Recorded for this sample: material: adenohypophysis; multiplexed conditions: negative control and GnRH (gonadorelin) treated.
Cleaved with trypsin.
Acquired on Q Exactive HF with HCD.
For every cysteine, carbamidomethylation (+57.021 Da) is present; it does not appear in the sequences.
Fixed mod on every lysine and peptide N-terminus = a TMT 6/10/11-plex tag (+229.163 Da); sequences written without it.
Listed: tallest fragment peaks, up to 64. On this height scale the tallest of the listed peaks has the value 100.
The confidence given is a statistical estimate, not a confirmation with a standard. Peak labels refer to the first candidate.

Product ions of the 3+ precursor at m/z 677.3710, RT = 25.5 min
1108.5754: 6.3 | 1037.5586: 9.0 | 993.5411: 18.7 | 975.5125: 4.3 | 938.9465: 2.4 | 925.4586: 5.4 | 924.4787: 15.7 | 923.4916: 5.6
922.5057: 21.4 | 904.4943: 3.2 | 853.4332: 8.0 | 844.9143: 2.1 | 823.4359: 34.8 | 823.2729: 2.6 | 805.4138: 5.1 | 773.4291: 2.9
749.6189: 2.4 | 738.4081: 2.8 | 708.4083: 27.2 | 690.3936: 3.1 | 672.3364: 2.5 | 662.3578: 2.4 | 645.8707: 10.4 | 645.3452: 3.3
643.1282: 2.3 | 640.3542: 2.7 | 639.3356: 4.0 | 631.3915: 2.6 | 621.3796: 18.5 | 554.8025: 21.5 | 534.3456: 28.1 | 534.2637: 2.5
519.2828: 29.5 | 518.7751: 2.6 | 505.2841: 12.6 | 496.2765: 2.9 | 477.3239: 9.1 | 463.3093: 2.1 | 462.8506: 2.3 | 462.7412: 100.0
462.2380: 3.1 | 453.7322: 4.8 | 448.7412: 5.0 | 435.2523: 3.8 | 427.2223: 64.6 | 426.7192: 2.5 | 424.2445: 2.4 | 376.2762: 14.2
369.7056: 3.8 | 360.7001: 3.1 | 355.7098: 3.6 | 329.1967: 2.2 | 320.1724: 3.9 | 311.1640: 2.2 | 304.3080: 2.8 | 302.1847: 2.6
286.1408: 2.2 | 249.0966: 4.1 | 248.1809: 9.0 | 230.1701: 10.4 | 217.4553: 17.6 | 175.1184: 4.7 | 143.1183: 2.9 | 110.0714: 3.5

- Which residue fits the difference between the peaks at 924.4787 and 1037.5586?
  Taking the difference yields 113.0799, in agreement with leucine or isoleucine (L/I), residue mass 113.0841.

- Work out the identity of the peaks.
  462.7412 (b8++), 427.2223 (b7++), 823.4359 (y6), 519.2828 (b9++), 534.3456 (y3), 708.4083 (y5), 554.8025 (b10++), 922.5057 (y7), 993.5411 (y8), 621.3796 (y4), 924.4787 (b8), 376.2762 (y1), 230.1701 (cleaved tag), 477.3239 (y2), 1037.5586 (b9), 853.4332 (b7), 453.7322 (b8-H2O++), 639.3356 (b5), 320.1724 (b5++), 369.7056 (b6++), 110.0714 (imm(H)), 904.4943 (y7-H2O), 360.7001 (b6-H2O++), 690.3936 (y5-H2O), 738.4081 (b6), 302.1847 (y4-H2O++), 286.1408 (internal VDA)

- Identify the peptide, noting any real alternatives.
  GHAGSVDAIAVDSSGTK, probability 99%

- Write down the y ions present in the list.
  y1, y2, y3, y4, y5, y6, y7 and y8.

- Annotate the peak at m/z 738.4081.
  m/z 738.4081 is identified as b6, representing the first 6 residues (GHAGSV), charge 1+.

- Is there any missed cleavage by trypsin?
  Missed cleavages: none.